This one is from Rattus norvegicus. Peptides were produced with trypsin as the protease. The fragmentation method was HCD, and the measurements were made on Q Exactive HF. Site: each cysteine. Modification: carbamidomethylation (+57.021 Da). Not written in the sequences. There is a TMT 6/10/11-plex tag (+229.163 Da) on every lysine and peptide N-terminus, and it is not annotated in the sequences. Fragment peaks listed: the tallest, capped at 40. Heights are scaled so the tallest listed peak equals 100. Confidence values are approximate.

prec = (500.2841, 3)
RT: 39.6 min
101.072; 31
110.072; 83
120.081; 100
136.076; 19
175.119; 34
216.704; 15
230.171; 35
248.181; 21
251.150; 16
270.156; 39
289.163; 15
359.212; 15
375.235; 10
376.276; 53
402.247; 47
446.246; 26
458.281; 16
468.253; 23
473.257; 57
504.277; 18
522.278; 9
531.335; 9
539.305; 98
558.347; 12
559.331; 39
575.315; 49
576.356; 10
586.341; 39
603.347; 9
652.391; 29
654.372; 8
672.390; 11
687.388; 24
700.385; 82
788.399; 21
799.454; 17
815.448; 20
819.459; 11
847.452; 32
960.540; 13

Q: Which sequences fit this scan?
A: ENLNFLHLNR (near certain)

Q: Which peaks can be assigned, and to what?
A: 110.072 [imm(H)], 120.081 [imm(F)], 175.119 [y1], 230.171 [intact tag], 251.150 [int. LH], 270.156 [y4^2+], 289.163 [y2], 359.212 [b1], 402.247 [y3], 473.257 [b2], 522.278 [y4-17], 539.305 [y4], 558.347 [a3], 586.341 [b3], 652.391 [y5], 672.390 [a4], 700.385 [b4], 799.454 [y6], 819.459 [a5], 847.452 [b5], 960.540 [b6]

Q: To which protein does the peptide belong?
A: ATPase family AAA domain-containing protein 2 (Atad2, A0A8I5ZNS1), residues 758 to 767.

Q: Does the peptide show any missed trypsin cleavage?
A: No missed sites.